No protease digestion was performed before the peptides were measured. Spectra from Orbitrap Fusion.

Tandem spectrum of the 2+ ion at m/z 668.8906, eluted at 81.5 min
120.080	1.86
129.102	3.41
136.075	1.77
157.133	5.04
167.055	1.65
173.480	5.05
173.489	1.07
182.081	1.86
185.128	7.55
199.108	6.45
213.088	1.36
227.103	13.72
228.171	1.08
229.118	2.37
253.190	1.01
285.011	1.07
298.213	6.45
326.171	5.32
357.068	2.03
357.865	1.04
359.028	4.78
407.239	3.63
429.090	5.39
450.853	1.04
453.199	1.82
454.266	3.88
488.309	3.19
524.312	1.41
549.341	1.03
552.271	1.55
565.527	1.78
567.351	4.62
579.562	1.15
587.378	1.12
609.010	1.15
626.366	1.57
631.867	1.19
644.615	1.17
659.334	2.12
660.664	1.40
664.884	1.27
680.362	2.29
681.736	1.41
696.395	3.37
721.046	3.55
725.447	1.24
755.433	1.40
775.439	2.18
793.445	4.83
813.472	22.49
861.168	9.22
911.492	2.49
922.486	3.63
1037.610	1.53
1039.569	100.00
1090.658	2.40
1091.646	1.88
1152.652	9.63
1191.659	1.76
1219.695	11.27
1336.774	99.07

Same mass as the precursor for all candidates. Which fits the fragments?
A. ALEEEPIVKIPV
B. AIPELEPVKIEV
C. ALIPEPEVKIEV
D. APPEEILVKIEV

ALIPEPEVKIEV, option C.

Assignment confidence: 99%
Explained peaks:
m/z 488.309: y4
m/z 587.378: y5
m/z 813.472: y7
m/z 407.239: y7(2+)
m/z 1039.569: y9
m/z 1152.652: y10
m/z 185.128: b2
m/z 298.213: b3
m/z 524.312: b5
m/z 1090.658: b10
m/z 1219.695: b11
m/z 229.118: y2-H2O
m/z 157.133: a2
m/z 1336.774: parent
m/z 199.108: int. PE-CO
m/z 227.103: int. PE
m/z 228.171: int. VK
m/z 326.171: int. PEV
m/z 453.199: int. PEPE
m/z 454.266: int. PEVK
m/z 552.271: int. PEPEV
m/z 567.351: int. PEVKI
m/z 680.362: int. PEPEVK
m/z 696.395: int. PEVKIE